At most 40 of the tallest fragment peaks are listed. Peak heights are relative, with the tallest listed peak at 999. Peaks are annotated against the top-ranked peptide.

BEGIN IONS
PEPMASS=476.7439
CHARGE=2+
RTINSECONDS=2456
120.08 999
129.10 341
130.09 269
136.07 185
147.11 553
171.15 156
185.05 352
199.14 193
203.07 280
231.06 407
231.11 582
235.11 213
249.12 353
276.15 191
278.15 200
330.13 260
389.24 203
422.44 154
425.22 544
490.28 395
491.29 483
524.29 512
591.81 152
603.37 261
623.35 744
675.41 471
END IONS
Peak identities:
147.11  y1
278.15  y2
425.22  y3
524.29  y4
623.35  y5
231.06  b2
129.10  y1-H2O
130.09  y1-NH3
203.07  a2
171.15  internal VV-CO
199.14  internal VV
120.08  imm. F
Top candidate: DDVVVFMK (firm)
Mods: none; Formula: C43H69N9O13S; Monoisotopic mass: 951.4736 Da; Explained intensity: 55%; Bond coverage: 6 of 7; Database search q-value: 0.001; Observed mass: 951.473 Da

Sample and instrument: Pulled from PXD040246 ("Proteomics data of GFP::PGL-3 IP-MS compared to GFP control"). The sample was sourced from Caenorhabditis elegans. Sample conditions: material: embryos; treatment: heat stress (26 °C); extract: GFP-Trap immunoprecipitation. Cleaved with trypsin. Instrument and fragmentation method: Orbitrap Exploris 480, HCD.